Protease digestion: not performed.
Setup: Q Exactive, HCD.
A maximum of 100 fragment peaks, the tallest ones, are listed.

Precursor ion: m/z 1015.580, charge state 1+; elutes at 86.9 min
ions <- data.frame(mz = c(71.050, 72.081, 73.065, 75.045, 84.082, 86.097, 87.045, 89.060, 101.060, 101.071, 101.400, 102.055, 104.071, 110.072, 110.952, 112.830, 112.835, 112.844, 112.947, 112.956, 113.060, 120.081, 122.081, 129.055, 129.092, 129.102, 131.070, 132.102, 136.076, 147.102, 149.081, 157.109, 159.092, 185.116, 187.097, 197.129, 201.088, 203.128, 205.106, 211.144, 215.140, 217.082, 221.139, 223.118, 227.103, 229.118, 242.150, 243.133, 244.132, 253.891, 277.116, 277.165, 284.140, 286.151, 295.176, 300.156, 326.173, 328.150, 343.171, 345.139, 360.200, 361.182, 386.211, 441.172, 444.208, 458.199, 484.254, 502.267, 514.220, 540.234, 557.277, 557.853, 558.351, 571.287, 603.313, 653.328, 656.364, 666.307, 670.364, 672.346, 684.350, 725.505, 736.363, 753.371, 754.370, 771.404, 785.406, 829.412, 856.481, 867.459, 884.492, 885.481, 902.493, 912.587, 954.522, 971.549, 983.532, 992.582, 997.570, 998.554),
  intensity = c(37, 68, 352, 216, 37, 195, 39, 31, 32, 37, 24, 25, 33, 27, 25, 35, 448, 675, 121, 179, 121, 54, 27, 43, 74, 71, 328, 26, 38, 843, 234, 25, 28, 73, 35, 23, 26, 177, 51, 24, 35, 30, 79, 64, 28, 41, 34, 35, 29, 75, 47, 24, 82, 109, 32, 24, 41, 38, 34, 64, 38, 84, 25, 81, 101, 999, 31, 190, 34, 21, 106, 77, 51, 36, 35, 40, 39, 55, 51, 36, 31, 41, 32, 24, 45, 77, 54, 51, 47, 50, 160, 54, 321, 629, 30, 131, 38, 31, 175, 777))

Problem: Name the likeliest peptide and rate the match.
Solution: REGDVITII 85%; else REGDVLTLL 15%
The I/L forms fit the peaks equally well.

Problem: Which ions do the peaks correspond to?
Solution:
m/z 132.102: y1
m/z 286.151: b2
m/z 343.171: b3
m/z 458.199: b4
m/z 557.277: b5
m/z 670.364: b6
m/z 771.404: b7
m/z 884.492: b8
m/z 441.172: b4-NH3
m/z 540.234: b5-NH3
m/z 653.328: b6-NH3
m/z 754.370: b7-NH3
m/z 867.459: b8-NH3
m/z 997.570: precursor-H2O
m/z 998.554: precursor-NH3
m/z 72.081: Imm-V
m/z 86.097: Imm-L/I
m/z 102.055: Imm-E

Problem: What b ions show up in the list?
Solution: b2, b3, b4, b5, b6, b7 and b8.

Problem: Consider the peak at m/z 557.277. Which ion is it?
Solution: The peak at m/z 557.277 is the ion b5, which here means the first 5 residues (REGDV), charge 1+.

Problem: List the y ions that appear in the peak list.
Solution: y1.

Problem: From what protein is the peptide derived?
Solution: Dynamin-binding protein (DNMBP, Q6XZF7), residues 167 to 175 (shared; other genes: 1).